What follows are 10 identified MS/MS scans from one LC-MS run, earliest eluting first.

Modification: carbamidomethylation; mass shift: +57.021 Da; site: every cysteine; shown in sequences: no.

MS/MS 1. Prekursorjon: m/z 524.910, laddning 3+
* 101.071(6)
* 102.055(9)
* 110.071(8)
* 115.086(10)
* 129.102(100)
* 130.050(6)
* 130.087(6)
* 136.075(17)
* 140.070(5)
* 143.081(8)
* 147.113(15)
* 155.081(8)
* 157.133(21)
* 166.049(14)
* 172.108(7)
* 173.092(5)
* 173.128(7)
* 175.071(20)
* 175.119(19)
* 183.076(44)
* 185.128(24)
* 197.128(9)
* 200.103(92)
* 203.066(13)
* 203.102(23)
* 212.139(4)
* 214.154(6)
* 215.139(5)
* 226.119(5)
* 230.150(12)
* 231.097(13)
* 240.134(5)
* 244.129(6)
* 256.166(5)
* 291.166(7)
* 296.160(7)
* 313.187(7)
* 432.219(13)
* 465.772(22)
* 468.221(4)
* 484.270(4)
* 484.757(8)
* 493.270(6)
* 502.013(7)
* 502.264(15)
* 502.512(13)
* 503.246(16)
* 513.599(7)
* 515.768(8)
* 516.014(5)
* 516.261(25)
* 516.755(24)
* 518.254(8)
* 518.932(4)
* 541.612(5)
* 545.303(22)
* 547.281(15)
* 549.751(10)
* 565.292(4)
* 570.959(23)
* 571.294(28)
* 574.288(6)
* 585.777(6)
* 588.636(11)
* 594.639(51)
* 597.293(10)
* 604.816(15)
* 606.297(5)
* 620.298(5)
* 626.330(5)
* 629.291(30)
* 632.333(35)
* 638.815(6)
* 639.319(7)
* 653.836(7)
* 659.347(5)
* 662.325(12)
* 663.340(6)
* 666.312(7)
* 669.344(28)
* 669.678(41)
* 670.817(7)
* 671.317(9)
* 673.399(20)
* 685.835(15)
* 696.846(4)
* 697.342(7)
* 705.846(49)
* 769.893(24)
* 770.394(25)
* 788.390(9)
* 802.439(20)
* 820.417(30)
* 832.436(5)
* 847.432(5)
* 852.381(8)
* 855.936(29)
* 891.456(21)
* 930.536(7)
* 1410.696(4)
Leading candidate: DSLSM(ox)TQKYPDGSK, fairly confident, 90%
Labelled peaks: y1 at 147.113 | y3 at 291.166 | y5 at 503.246 | y6 at 666.312 | y10++ at 585.777 | y11++ at 629.291 | y12++ at 685.835 | b2 at 203.066 | y1-H2O at 129.102 | y1-NH3 at 130.087 | y11-CH4SO++ at 597.293 | y12-CH4SO++ at 653.836 | a2 at 175.071 | Imm-Q at 101.071 | Imm-Y at 136.075

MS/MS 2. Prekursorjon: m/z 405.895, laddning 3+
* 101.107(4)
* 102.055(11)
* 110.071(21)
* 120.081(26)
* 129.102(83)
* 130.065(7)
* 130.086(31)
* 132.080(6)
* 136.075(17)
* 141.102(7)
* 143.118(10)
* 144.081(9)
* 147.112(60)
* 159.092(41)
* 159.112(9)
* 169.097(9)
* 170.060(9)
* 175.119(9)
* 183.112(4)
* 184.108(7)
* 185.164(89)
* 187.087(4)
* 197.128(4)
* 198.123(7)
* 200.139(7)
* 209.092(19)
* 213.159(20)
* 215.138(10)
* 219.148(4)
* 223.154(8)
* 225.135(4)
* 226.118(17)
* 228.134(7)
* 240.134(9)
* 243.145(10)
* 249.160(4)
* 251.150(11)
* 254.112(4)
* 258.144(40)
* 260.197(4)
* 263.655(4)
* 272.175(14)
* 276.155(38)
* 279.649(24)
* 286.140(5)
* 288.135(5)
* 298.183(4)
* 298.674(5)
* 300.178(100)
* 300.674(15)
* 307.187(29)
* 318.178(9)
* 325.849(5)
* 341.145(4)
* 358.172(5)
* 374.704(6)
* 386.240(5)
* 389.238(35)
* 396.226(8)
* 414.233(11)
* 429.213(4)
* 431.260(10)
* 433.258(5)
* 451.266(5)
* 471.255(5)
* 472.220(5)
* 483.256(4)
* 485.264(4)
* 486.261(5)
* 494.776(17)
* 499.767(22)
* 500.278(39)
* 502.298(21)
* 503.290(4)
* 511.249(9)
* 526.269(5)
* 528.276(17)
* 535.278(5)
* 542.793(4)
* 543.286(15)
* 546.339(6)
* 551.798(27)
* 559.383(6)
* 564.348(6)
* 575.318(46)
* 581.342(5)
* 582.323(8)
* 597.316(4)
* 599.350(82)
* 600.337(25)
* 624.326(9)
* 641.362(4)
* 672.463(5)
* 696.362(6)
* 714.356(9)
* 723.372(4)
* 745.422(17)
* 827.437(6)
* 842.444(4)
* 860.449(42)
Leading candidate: INKDGIWIEK, confident, 99%
Labelled peaks: y1 at 147.112 | y2 at 276.155 | y3 at 389.238 | y4 at 575.318 | y6 at 745.422 | y7 at 860.449 | y8++ at 494.776 | y9++ at 551.798 | b2 at 228.134 | b4 at 471.255 | b5 at 528.276 | b6 at 641.362 | b7 at 827.437 | y1-H2O at 129.102 | y1-NH3 at 130.086 | y2-H2O at 258.144 | y4-NH3++ at 279.649 | y7-H2O at 842.444 | y8-NH3++ at 486.261 | y9-H2O++ at 542.793 | y9-NH3++ at 543.286 | b5-NH3 at 511.249 | a2 at 200.139 | a5 at 500.278 | internal DGI at 286.140 | internal NKD at 358.172 | internal KDGI at 414.233 | internal WIE at 429.213 | internal DGIW at 472.220 | Imm-K at 101.107 | Imm-E at 102.055 | Imm-W at 159.092
Another precursor seems to contribute: HLVTIVK, 2+, precursor 405.27. Ions: b2 at 251.150 | b4 at 451.266 | y5 at 559.383 | b5 at 564.348 | y6 at 672.463

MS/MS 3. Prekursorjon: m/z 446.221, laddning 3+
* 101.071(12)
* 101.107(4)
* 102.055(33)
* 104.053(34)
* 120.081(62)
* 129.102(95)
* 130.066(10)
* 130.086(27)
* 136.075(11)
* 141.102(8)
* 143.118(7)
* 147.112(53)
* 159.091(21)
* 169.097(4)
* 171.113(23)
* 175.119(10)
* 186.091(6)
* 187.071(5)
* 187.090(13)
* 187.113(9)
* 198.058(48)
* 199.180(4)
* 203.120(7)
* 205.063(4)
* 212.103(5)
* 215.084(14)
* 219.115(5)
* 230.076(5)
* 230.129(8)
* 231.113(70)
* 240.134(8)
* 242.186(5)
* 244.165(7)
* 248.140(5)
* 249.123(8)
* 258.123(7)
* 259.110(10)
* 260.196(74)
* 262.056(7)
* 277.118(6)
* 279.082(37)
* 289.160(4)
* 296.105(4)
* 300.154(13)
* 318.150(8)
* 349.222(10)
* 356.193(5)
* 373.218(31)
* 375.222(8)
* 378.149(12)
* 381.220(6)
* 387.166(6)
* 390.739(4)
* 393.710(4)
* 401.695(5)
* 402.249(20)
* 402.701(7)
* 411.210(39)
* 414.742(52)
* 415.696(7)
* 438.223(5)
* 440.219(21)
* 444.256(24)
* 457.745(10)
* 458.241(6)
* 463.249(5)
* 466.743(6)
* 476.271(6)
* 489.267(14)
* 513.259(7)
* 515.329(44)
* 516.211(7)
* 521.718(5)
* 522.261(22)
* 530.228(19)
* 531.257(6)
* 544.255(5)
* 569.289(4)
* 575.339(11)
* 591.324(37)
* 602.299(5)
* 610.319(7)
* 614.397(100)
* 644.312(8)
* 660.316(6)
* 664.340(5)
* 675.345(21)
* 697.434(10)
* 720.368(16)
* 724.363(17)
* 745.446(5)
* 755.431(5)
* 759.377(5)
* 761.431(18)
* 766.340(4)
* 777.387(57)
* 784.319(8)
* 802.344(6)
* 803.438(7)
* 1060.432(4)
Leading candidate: QFEEKWNDLK, confident, 99%
Labelled peaks: y1 at 147.112 | y2 at 260.196 | y3 at 375.222 | y4 at 489.267 | y5 at 675.345 | y6 at 803.438 | y7++ at 466.743 | y1-H2O at 129.102 | y1-NH3 at 130.086 | y2-H2O at 242.186 | y6-NH3++ at 393.710 | y7-H2O++ at 457.745 | y8-H2O++ at 522.261 | b2-H2O at 258.123 | b2-NH3 at 259.110 | b3-H2O at 387.166 | b4-H2O at 516.211 | b6-H2O++ at 415.696 | b8-NH3 at 1060.432 | b8-H2O++ at 530.228 | a1 at 101.071 | a2 at 248.140 | p-H2O+++ at 440.219 | Imm-K at 101.107 | Imm-E at 102.055 | Imm-F at 120.081 | Imm-W at 159.091
Another precursor seems to contribute: MM(ox)VILNR, 2+, precursor 446.74. Ions: y1 at 175.119 | b2 at 279.082 | y2 at 289.160 | b3 at 378.149 | y4 at 515.329 | y5 at 614.397 | y6 at 761.431

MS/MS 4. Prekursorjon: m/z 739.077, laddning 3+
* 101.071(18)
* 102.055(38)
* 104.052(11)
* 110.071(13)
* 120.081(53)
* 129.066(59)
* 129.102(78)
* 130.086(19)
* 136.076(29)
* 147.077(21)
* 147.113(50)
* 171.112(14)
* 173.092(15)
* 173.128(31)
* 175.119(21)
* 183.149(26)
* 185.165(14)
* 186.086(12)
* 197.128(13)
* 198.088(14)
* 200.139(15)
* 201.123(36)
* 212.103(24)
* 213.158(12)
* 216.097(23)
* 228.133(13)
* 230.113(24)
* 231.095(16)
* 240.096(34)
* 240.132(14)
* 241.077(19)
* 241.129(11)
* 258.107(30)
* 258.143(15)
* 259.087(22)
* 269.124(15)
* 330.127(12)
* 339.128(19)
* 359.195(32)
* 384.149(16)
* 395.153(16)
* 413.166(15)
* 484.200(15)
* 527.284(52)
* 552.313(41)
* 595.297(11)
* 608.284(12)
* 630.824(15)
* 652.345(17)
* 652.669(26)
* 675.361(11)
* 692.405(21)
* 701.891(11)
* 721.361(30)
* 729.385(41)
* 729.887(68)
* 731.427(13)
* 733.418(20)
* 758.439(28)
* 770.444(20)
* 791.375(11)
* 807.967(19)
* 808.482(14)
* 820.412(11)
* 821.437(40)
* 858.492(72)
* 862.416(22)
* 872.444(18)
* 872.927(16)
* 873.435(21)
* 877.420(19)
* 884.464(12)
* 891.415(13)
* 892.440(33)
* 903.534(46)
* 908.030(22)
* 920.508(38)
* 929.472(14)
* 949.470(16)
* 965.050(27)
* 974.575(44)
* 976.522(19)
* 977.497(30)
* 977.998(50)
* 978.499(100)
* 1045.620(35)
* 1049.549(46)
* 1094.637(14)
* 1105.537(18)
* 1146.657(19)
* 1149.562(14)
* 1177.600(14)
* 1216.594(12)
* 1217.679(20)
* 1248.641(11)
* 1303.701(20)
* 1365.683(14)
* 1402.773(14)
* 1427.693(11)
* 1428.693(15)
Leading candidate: GGTANVTVIVSDEKISSPILSK, fairly confident, 90%
Labelled peaks: y1 at 147.113 | y7 at 731.427 | y12 at 1303.701 | y13 at 1402.773 | y13++ at 701.891 | y14++ at 758.439 | y15++ at 807.967 | y16++ at 858.492 | y17++ at 908.030 | y18++ at 965.050 | b3 at 216.097 | y1-H2O at 129.102 | y1-NH3 at 130.086 | b3-H2O at 198.088 | b4-H2O at 269.124 | b5-NH3 at 384.149 | Imm-E at 102.055
Another precursor seems to contribute: ISTQEVEGELFVK, 2+, precursor 739.89. Ions: b2 at 201.123 | y7 at 821.437 | y8 at 920.508 | y9 at 1049.549 | y10 at 1177.600 | y12 at 1365.683

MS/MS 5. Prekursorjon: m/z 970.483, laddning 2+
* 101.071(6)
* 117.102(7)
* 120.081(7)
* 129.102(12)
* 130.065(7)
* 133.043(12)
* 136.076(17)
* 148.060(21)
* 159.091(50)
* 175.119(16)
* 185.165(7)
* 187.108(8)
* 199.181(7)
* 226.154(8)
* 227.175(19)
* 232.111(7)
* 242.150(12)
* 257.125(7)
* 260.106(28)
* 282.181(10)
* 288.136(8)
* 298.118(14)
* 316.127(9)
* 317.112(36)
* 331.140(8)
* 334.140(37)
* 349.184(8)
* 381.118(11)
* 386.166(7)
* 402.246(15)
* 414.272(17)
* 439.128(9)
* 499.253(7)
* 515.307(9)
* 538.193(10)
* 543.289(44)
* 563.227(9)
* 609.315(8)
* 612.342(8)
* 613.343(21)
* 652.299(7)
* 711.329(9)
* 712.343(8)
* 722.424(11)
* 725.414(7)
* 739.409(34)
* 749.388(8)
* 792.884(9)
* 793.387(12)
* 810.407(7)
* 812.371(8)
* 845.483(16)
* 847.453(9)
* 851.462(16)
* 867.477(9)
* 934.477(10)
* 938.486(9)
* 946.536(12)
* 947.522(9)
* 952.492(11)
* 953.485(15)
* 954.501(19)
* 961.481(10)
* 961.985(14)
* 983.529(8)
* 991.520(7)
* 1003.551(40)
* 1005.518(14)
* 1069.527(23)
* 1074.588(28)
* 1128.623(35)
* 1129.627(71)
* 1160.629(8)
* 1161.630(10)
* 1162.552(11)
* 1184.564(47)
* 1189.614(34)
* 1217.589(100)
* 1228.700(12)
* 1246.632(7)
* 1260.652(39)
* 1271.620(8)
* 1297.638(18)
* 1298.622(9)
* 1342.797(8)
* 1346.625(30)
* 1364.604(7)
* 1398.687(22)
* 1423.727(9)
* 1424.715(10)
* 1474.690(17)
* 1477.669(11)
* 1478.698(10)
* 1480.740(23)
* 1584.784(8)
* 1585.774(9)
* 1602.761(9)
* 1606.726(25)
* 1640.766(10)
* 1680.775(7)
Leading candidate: VSICGYADAGTGTTAINLR, confident, 99%
Labelled peaks: y1 at 175.119 | y3 at 402.246 | y8 at 845.483 | y9 at 946.536 | y10 at 1003.551 | y11 at 1074.588 | y12 at 1189.614 | y13 at 1260.652 | y14 at 1423.727 | y15 at 1480.740 | y16 at 1640.766 | b2 at 187.108 | y16-NH3++ at 812.371 | b3-H2O at 282.181 | p-H2O++ at 961.481 | Imm-C(cam) at 133.043 | Imm-Y at 136.076 | p-H2O++ isotope at 961.985
Another precursor seems to contribute: LVSGWTIDDSQPVPEAAR, 2+, precursor 970.99. Ions: b5 at 543.289 | y7 at 739.409 | y9 at 954.501 | y10 at 1069.527 | y12 at 1297.638 | b13 at 1398.687

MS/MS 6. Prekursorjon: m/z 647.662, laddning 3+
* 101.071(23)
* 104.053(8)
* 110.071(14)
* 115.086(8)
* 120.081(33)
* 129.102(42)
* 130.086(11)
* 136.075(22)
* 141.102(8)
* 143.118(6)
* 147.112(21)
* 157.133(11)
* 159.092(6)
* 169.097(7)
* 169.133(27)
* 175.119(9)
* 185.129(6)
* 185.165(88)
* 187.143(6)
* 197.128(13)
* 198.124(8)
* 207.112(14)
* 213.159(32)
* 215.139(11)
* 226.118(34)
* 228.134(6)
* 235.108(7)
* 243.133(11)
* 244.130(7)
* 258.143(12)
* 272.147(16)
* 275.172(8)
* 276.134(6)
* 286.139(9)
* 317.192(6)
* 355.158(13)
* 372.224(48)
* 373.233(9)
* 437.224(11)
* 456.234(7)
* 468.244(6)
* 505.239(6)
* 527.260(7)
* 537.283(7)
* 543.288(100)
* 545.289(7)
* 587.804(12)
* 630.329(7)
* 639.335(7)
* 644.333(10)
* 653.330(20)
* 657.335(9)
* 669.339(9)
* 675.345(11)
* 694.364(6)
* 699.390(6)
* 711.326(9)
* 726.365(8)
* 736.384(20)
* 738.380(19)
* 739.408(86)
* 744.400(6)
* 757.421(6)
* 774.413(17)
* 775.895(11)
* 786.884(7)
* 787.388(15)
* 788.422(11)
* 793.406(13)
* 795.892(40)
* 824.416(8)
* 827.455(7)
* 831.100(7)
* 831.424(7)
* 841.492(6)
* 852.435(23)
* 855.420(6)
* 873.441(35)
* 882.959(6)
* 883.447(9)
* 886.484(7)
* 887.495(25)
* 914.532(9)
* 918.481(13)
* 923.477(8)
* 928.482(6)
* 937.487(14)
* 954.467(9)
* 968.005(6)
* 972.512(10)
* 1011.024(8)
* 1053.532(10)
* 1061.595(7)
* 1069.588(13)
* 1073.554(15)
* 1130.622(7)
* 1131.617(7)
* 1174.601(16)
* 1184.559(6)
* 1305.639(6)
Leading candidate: LVSGWTIDDSQPVPEAAR, fairly confident, 90%
Labelled peaks: y1 at 175.119 | y3 at 317.192 | y5++ at 272.147 | y7 at 739.408 | y11 at 1184.559 | b2 at 213.159 | b5 at 543.288 | b6 at 644.333 | b7 at 757.421 | a2 at 185.165 | internal VSG-H2O at 226.118 | internal VSG at 244.130 | Imm-Q at 101.071 | Imm-W at 159.092
Another precursor seems to contribute: VLNDKFGILDGLMTTVHSTTATQK, 4+, precursor 648.34. Ions: y1 at 147.112 | y2 at 275.172 | y7 at 736.384 | b7 at 774.413 | y8 at 873.441 | b8 at 887.495 | y9 at 972.512 | y10 at 1073.554 | y11 at 1174.601 | y12 at 1305.639

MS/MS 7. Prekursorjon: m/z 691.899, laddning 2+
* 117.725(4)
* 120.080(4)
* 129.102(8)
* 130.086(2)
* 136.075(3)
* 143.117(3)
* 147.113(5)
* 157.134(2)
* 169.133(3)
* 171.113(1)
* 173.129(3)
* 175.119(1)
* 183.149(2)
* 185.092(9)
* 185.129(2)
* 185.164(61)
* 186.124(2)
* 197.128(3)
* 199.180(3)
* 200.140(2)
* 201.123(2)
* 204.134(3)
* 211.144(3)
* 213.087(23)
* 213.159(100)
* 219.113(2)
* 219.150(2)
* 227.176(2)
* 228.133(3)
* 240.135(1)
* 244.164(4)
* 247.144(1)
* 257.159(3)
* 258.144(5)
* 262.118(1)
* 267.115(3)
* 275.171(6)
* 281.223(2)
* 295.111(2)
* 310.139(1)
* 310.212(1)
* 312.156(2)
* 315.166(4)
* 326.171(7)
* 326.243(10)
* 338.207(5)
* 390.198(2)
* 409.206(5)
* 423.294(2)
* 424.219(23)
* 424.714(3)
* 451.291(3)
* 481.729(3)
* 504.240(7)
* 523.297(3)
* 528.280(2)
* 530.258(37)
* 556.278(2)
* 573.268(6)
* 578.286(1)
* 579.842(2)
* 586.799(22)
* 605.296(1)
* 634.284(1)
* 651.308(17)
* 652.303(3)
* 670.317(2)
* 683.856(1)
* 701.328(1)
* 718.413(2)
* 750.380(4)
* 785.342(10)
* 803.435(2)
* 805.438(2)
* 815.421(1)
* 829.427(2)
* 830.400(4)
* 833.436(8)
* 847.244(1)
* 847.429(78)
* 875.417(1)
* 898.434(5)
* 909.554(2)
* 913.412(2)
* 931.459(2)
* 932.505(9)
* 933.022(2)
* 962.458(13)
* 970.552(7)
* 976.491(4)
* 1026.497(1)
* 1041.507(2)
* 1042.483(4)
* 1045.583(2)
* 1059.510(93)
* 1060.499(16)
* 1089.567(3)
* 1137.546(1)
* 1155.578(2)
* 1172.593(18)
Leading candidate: (pyro)-QILLVDDKASIGK, fairly confident, 90%
Labelled peaks: y1 at 147.113 | y2 at 204.134 | y7 at 718.413 | y8 at 833.436 | y9 at 932.505 | y10 at 1045.583 | y10++ at 523.297 | y11++ at 579.842 | b3 at 338.207 | b4 at 451.291 | y1-H2O at 129.102 | y1-NH3 at 130.086 | y2-H2O at 186.124 | y8-H2O at 815.421 | a2 at 197.128 | a3 at 310.212
Another precursor seems to contribute: VILPDPVFNDQK, 2+, precursor 692.88. Ions: b2 at 213.159 | y2 at 275.171 | b3 at 326.243 | y3 at 390.198 | b4 at 423.294 | y4 at 504.240 | y5 at 651.308 | y6 at 750.380 | y7 at 847.429 | y8 at 962.458 | y9 at 1059.510 | y10 at 1172.593

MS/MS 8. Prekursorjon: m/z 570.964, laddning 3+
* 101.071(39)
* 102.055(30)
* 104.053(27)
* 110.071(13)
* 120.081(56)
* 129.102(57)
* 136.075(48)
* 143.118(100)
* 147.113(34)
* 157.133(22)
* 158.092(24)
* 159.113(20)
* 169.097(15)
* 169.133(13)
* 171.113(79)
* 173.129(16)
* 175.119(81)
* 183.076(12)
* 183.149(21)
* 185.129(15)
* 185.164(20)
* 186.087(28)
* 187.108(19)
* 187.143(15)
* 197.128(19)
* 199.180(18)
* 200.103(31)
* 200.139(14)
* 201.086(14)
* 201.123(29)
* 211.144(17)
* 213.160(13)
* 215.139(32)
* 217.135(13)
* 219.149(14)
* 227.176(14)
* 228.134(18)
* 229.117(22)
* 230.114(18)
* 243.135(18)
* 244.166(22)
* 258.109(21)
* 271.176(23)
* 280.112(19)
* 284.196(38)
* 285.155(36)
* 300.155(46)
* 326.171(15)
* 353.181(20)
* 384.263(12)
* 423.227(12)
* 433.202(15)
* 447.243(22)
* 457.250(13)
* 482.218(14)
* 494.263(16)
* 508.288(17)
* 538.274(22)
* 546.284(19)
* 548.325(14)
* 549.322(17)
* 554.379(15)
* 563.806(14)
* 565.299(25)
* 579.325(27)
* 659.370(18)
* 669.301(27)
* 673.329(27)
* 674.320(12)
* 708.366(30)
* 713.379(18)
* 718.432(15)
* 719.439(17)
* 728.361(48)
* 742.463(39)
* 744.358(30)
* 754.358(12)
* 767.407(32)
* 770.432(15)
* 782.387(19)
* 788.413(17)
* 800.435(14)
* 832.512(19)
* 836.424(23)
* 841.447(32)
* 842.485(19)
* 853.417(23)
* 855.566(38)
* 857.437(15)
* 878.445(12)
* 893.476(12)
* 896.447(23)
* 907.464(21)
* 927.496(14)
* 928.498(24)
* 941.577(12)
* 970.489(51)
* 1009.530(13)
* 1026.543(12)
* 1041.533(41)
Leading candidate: AQTGIGYLAQEASVFR, fairly confident, 90%
Labelled peaks: y1 at 175.119 | y4 at 508.288 | y5 at 579.325 | y6 at 708.366 | y7 at 836.424 | y8 at 907.464 | b2 at 200.103 | y1-NH3 at 158.092 | b2-NH3 at 183.076 | b7-H2O at 673.329 | b7-NH3 at 674.320 | Imm-Q at 101.071 | Imm-E at 102.055 | Imm-F at 120.081 | Imm-Y at 136.075

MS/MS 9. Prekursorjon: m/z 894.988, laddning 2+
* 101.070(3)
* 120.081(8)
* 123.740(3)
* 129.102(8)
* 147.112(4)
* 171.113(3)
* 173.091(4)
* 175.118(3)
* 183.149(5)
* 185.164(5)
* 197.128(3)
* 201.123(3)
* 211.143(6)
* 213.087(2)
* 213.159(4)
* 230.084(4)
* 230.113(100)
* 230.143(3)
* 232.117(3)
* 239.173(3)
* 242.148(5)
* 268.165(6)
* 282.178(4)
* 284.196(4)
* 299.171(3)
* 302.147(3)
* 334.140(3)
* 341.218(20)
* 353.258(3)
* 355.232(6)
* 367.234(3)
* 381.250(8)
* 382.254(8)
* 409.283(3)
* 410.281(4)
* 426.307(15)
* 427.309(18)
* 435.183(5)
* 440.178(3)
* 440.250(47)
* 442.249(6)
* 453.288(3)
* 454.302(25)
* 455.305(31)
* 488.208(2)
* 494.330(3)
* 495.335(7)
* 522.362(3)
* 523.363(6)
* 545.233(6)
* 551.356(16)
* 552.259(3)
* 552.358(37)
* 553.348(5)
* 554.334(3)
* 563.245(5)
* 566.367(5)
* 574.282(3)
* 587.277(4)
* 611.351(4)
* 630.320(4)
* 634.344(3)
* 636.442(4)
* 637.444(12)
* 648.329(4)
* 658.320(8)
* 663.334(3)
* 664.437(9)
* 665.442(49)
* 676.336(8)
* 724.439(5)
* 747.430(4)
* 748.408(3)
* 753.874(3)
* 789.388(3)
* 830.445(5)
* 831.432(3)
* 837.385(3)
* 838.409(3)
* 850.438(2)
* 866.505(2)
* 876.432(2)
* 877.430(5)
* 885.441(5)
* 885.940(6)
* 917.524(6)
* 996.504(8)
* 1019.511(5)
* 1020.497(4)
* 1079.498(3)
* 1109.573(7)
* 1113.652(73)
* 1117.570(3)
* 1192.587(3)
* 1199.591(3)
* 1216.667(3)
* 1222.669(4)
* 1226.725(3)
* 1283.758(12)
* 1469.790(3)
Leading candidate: ATFDAGLPVAVITESVAK, confident, 99%
Labelled peaks: y1 at 147.112 | y6 at 634.344 | y7 at 747.430 | y9 at 917.524 | y11 at 1113.652 | y12 at 1226.725 | y13 at 1283.758 | b2 at 173.091 | b4 at 435.183 | b6 at 563.245 | b7 at 676.336 | y1-H2O at 129.102 | y2-NH3 at 201.123 | b3-H2O at 302.147 | b5-H2O at 488.208 | b6-H2O at 545.233 | b7-H2O at 658.320 | Imm-F at 120.081

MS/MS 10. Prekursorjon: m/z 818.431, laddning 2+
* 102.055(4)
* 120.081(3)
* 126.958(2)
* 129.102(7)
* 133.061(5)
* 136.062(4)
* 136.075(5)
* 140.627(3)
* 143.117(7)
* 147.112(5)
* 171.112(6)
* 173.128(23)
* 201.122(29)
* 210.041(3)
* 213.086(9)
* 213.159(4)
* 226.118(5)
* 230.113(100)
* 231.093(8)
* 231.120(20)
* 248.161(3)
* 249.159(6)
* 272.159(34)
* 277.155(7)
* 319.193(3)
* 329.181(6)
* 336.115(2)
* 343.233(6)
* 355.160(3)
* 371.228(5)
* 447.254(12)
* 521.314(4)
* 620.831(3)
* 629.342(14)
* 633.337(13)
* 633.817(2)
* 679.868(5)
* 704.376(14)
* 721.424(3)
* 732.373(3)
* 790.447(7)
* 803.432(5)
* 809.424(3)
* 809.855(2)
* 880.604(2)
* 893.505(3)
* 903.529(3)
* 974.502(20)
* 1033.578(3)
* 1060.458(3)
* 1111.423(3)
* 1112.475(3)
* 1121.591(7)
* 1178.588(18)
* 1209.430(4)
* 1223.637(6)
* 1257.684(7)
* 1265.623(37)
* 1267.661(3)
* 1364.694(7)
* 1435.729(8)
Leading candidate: TVAVSGFGNVAWGAATK, confident, 99%
Labelled peaks: y1 at 147.112 | y2 at 248.161 | y3 at 319.193 | y5 at 447.254 | y6 at 633.337 | y7 at 704.376 | y8 at 803.432 | y10 at 974.502 | y12 at 1178.588 | y13 at 1265.623 | y14 at 1364.694 | y15 at 1435.729 | b2 at 201.122 | b3 at 272.159 | b4 at 371.228 | y1-H2O at 129.102 | a2 at 173.128 | a4 at 343.233 | p-H2O++ at 809.424 | internal VA-CO at 143.117 | internal VA at 171.112 | Imm-F at 120.081

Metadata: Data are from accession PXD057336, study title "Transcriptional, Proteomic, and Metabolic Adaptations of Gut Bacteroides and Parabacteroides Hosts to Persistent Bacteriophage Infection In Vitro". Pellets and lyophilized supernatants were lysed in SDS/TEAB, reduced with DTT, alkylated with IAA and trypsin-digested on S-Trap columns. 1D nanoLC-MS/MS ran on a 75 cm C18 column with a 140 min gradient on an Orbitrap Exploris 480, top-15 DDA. Digestion was done with trypsin. Instrument: Orbitrap Exploris 480 (fragmentation by HCD).